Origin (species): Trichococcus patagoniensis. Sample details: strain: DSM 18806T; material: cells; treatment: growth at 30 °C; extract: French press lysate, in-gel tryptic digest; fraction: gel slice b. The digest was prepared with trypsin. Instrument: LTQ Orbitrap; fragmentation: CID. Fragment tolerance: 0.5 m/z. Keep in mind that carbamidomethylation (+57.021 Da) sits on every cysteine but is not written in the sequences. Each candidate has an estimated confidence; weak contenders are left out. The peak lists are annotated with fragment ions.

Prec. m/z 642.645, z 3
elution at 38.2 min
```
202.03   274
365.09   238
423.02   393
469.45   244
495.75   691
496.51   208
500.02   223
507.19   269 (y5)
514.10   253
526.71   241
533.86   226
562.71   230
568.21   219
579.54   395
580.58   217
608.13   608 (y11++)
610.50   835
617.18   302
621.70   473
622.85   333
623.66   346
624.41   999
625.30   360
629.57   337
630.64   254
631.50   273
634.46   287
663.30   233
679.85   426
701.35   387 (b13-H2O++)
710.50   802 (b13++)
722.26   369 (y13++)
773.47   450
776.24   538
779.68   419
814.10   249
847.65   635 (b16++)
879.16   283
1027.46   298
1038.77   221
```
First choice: GNPTIEVEVYTESGAFGR
How sure: 60%
Could also be: other (40%)